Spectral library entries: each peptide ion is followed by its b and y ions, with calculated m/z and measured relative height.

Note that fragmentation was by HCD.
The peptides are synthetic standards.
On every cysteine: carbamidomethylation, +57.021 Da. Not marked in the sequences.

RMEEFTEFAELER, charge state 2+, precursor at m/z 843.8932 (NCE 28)
175.119 (I=100) y1
417.191 (I=21) b3
417.246 (I=52) y3
546.234 (I=30) b4
635.774 (I=21) b10 2+
693.302 (I=12) b5
764.394 (I=36) y6
923.393 (I=43) b7
1070.461 (I=11) b8
1141.552 (I=39) y9
1270.541 (I=93) b10
1512.667 (I=39) b12
1530.678 (I=8) y12

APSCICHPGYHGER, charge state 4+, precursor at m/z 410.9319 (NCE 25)
169.097 (I=12) b2
175.119 (I=6) y1
249.625 (I=5) y4 2+
256.129 (I=1) b3
272.465 (I=10) y7 3+
304.162 (I=1) y2
318.151 (I=3) y8 3+
331.156 (I=2) y5 2+
359.667 (I=5) y6 2+
361.183 (I=20) y3
371.495 (I=4) y9 3+
408.193 (I=100) y7 2+
409.189 (I=13) y10 3+
413.670 (I=1) b7 2+
416.160 (I=1) b4
427.515 (I=1) b11 3+
462.533 (I=29) y11 3+
476.723 (I=18) y8 2+
491.543 (I=81) y12 3+
498.242 (I=8) y4
523.894 (I=86) y13 3+
529.244 (I=1) b5
556.738 (I=41) y9 2+
572.239 (I=1) b10 2+
613.280 (I=51) y10 2+
661.305 (I=3) y5
689.275 (I=2) b6
693.296 (I=18) y11 2+
718.327 (I=8) y6
736.812 (I=24) y12 2+
815.379 (I=24) y7
826.333 (I=1) b7
952.438 (I=2) y8
1112.469 (I=1) y9

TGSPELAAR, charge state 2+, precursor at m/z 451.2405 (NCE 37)
159.076 (I=70) b2
175.119 (I=27) y1
246.108 (I=12) b3
246.156 (I=10) y2
317.193 (I=35) y3
328.690 (I=58) y6 2+
343.161 (I=1) b4
372.206 (I=1) y7 2+
430.277 (I=100) y4
559.320 (I=81) y5
656.373 (I=93) y6
743.405 (I=14) y7
800.426 (I=14) y8

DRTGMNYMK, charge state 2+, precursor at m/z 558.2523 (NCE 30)
147.113 (I=68) y1
272.135 (I=6) b2
278.153 (I=41) y2
338.148 (I=10) b6 2+
373.183 (I=2) b3
419.679 (I=13) b7 2+
430.204 (I=3) b4
441.217 (I=9) y3
500.739 (I=72) y8 2+
555.260 (I=3) y4
561.245 (I=15) b5
675.288 (I=100) b6
743.321 (I=5) y6
838.351 (I=95) b7
844.369 (I=10) y7
969.392 (I=50) b8

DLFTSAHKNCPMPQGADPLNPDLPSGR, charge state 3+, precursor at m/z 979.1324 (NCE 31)
175.119 (I=6) y1
229.118 (I=27) b2
232.140 (I=3) y2
319.172 (I=2) y3
371.198 (I=5) y7 2+
376.187 (I=13) b3
416.225 (I=43) y4
428.220 (I=1) y8 2+
477.234 (I=8) b4
529.309 (I=72) y5
533.288 (I=11) y10 2+
587.769 (I=8) b10 2+
590.801 (I=3) y11 2+
626.320 (I=2) y12 2+
635.304 (I=3) b6
636.296 (I=9) b11 2+
644.336 (I=4) y6
701.816 (I=13) b12 2+
741.389 (I=69) y7
767.386 (I=34) y15 2+
772.362 (I=10) b7
814.371 (I=6) b14 2+
842.882 (I=3) b15 2+
855.432 (I=27) y8
878.401 (I=6) b16 2+
881.433 (I=3) y17 2+
900.457 (I=9) b8
935.914 (I=26) b17 2+
961.448 (I=3) y18 2+
968.516 (I=6) y9
984.441 (I=3) b18 2+
1014.500 (I=4) b9
1040.983 (I=2) b19 2+
1065.569 (I=100) y10
1082.517 (I=3) y20 2+
1098.004 (I=5) b20 2+
1146.530 (I=3) b21 2+
1151.047 (I=5) y21 2+
1174.531 (I=14) b10
1180.596 (I=12) y11
1186.565 (I=2) y22 2+
1204.044 (I=3) b22 2+
1230.081 (I=3) y23 2+
1251.633 (I=6) y12
1260.586 (I=2) b23 2+
1271.584 (I=2) b11
1280.605 (I=2) y24 2+
1308.654 (I=24) y13
1402.624 (I=25) b12
1436.713 (I=3) y14
1533.766 (I=26) y15
1761.859 (I=2) y17
1870.821 (I=3) b17

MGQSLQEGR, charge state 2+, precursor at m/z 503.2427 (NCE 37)
175.119 (I=13) y1
189.069 (I=13) b2
232.140 (I=32) y2
317.128 (I=8) b3
361.183 (I=24) y3
489.242 (I=40) y4
602.326 (I=37) y5
689.358 (I=100) y6
817.416 (I=17) y7
874.438 (I=74) y8

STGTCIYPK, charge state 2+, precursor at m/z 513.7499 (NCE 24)
147.113 (I=3) y1
189.087 (I=39) b2
244.166 (I=28) y2
246.108 (I=1) b3
340.675 (I=2) y5 2+
347.156 (I=3) b4
391.199 (I=1) y6 2+
407.229 (I=14) y3
419.710 (I=6) y7 2+
470.234 (I=10) y8 2+
507.187 (I=1) b5
520.313 (I=4) y4
620.271 (I=2) b6
680.344 (I=14) y5
781.391 (I=11) y6
783.334 (I=3) b7
838.413 (I=100) y7
880.387 (I=1) b8
939.460 (I=2) y8

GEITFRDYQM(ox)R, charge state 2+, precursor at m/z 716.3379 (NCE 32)
175.119 (I=64) y1
187.071 (I=41) b2
300.155 (I=23) b3
322.154 (I=2) y2
401.203 (I=21) b4
450.213 (I=4) y3
516.240 (I=2) y7 2+
548.271 (I=2) b5
613.276 (I=29) y4
623.306 (I=45) y9 2+
629.282 (I=2) b10 2+
704.373 (I=14) b6
728.303 (I=11) y5
819.400 (I=100) b7
982.463 (I=14) b8
1110.521 (I=32) b9
1257.557 (I=6) b10

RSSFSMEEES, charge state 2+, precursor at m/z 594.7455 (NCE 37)
106.050 (I=30) y1
235.092 (I=4) y2
331.172 (I=5) b3
478.241 (I=17) b4
565.273 (I=44) b5
696.313 (I=67) b6
825.356 (I=100) b7
954.399 (I=68) b8
1083.441 (I=8) b9

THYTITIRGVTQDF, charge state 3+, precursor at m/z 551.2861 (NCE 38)
166.086 (I=88) y1
239.114 (I=100) b2
281.113 (I=16) y2
402.177 (I=28) b3
503.225 (I=7) b4
522.285 (I=5) b9 2+
571.819 (I=9) b10 2+
616.309 (I=2) b5
622.343 (I=5) b11 2+

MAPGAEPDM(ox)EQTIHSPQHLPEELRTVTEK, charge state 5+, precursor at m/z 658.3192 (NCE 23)
147.113 (I=9) y1
203.085 (I=79) b2
300.138 (I=4) b3
401.219 (I=6) y10 3+
423.756 (I=31) y7 2+
428.196 (I=5) b5
484.600 (I=6) y12 3+
488.277 (I=5) y8 2+
557.239 (I=9) b6
559.637 (I=4) y14 3+
588.648 (I=10) y15 3+
601.325 (I=100) y10 2+
634.334 (I=24) y16 3+
657.867 (I=14) y11 2+
672.029 (I=10) y17 3+
705.711 (I=26) y18 3+
726.396 (I=10) y12 2+
791.412 (I=20) y20 3+
838.952 (I=7) y14 2+
882.468 (I=6) y15 2+
911.117 (I=16) y23 3+

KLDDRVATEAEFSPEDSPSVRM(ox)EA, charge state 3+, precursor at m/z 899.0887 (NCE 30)
242.186 (I=4) b2
357.213 (I=7) b3
366.133 (I=4) y3
403.197 (I=15) y7 2+
450.251 (I=5) b8 2+
472.240 (I=8) b4
514.772 (I=20) b9 2+
522.234 (I=13) y4
550.291 (I=42) b10 2+
614.812 (I=82) b11 2+
617.274 (I=100) y11 2+
621.302 (I=7) y5
660.790 (I=16) y12 2+
688.346 (I=47) b12 2+
708.334 (I=11) y6
727.410 (I=5) b6
731.862 (I=49) b13 2+
780.389 (I=8) b14 2+
805.387 (I=66) y7
844.910 (I=4) b15 2+
892.419 (I=49) y8
902.423 (I=7) b16 2+
945.939 (I=5) b17 2+
1007.446 (I=36) y9
1028.537 (I=15) b9
1099.574 (I=14) b10
1136.489 (I=17) y10
1227.540 (I=4) y22 2+
1228.617 (I=36) b11
1233.542 (I=60) y11
1320.574 (I=14) y12
1375.685 (I=8) b12
1462.717 (I=8) b13

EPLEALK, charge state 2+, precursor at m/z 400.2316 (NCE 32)
147.113 (I=100) y1
227.103 (I=1) b2
260.197 (I=62) y2
287.184 (I=3) y5 2+
331.234 (I=90) y3
335.710 (I=24) y6 2+
340.187 (I=4) b3
460.277 (I=75) y4
540.266 (I=1) b5
573.361 (I=60) y5
670.413 (I=3) y6

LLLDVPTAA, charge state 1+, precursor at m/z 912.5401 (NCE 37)
161.092 (I=9) y2
227.175 (I=100) b2
262.140 (I=19) y3
340.259 (I=10) b3
359.193 (I=66) y4
455.286 (I=35) b4
458.261 (I=3) y5